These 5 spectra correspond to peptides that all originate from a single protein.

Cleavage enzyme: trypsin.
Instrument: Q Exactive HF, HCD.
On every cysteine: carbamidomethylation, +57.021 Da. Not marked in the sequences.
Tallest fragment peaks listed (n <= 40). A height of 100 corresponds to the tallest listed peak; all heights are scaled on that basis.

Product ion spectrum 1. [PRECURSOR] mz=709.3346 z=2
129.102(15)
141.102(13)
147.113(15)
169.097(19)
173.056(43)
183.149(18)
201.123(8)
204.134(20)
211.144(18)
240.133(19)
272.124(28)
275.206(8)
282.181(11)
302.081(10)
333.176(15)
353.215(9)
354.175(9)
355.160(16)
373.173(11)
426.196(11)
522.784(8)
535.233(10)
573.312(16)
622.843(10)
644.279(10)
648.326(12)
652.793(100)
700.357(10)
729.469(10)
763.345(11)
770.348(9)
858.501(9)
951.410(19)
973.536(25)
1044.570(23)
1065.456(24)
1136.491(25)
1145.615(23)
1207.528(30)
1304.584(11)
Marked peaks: 129.10: y1-H2O, 141.10: internal PA-CO, 147.11: y1, 169.10: internal PA, 183.15: a2, 201.12: internal LS, 204.13: y2, 211.14: b2, 240.13: internal PAA, 282.18: b3, 333.18: y3, 353.22: b4, 354.18: internal PAAN, 373.17: y7-H2O++, 535.23: y5, 644.28: y13-NH3++, 648.33: y6, 652.79: y13++, 763.35: y7, 770.35: b8, 951.41: y9, 1065.46: y10, 1136.49: y11, 1207.53: y12, 1304.58: y13
Peptide: IPAANGMDLSDEGK (almost certain)

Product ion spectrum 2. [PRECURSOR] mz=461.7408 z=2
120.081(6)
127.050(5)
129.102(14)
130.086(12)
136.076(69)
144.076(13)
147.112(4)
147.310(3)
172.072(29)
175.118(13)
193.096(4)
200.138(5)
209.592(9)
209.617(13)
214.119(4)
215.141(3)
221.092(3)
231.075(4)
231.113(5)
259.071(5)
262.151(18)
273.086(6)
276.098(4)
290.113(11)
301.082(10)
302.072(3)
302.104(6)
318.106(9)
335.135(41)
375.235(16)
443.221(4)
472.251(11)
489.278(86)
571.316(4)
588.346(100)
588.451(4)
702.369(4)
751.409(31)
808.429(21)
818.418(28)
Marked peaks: 136.08: imm(Y), 144.08: a2, 172.07: b2, 175.12: y1, 193.10: internal GY-CO, 214.12: internal VN, 221.09: internal GY, 262.15: y2, 318.11: b3-NH3, 335.14: b3, 375.24: y3, 472.25: y4-NH3, 489.28: y4, 571.32: y5-NH3, 588.35: y5, 751.41: y6, 808.43: y7
Peptide: NGYVNLSR (almost certain)

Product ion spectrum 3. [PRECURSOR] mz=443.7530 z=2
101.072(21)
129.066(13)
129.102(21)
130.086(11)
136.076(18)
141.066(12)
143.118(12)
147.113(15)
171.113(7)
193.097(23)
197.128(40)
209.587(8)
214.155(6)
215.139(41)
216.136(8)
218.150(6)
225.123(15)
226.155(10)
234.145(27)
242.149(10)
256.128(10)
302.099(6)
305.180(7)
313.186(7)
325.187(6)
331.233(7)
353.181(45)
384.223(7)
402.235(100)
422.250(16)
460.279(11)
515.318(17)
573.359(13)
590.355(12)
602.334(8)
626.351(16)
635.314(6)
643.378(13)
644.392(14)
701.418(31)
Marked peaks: 129.10: y1-H2O, 130.09: y1-NH3, 147.11: y1, 218.15: y2, 331.23: y3, 460.28: y4, 573.36: y5, 644.39: y6, 701.42: y7
Peptide: GGAGALELAK (almost certain)
Probably co-isolated: EIQIPASK (2+, m/z 443.26): 234.15: y2, 305.18: y3, 402.24: y4, 515.32: y5, 643.38: y6

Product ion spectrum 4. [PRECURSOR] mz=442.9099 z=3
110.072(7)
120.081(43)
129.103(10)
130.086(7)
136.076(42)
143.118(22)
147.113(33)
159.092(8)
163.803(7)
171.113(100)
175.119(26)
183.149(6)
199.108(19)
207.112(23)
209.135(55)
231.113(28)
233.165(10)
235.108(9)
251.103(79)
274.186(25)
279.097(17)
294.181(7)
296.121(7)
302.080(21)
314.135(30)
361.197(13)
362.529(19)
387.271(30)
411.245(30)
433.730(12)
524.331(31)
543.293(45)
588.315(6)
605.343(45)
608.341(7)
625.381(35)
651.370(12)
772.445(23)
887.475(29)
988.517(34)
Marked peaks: 110.07: imm(H), 120.08: imm(F), 143.12: a2, 171.11: b2, 175.12: y1, 199.11: internal PT, 274.19: y2, 296.12: internal PTD-H2O, 314.14: internal PTD, 362.53: y9+++, 411.25: y3, 524.33: y4, 543.29: y9++, 608.34: y5-NH3, 625.38: y5, 772.45: y6, 887.48: y7, 988.52: y8
Peptide: LGAPTDFTIHVR (almost certain)

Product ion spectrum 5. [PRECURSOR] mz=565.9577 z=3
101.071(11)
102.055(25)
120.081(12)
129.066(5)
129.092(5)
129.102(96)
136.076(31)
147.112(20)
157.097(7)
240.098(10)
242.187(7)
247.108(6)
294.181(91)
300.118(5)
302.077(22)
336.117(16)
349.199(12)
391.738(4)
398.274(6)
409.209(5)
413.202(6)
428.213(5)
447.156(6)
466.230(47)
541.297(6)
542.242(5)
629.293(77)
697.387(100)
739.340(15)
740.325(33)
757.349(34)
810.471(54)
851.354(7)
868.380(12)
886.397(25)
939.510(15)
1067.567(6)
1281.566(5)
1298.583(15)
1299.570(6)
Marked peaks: 101.07: imm(Q), 102.06: imm(E), 120.08: imm(F), 129.10: a2, 136.08: imm(Y), 147.11: y1, 157.10: b2, 242.19: a3, 294.18: y2, 300.12: internal PSD, 336.12: internal YGD, 349.20: b7++, 398.27: b4, 409.21: y3, 413.20: internal PSDI, 428.21: internal KPSD, 466.23: y4, 542.24: internal PSDIE, 629.29: y5, 697.39: b7, 739.34: y6-H2O, 740.33: y6-NH3, 757.35: y6, 810.47: b8, 868.38: y7-H2O, 886.40: y7, 939.51: b9, 1067.57: b10, 1281.57: y11-NH3, 1298.58: y11
Peptide: VGLKPSDIEQYGDFK (almost certain)

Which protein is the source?
Formate--tetrahydrofolate ligase (fhs, A0A3S6QUU8, Liquorilactobacillus hordei).

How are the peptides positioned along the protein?
VGLKPSDIEQYGDFK (22-36), NGYVNLSR (352-359), GGAGALELAK (409-418), LGAPTDFTIHVR (496-507), IPAANGMDLSDEGK (534-547).

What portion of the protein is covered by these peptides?
Coverage: 59 of 552 residues, 11%.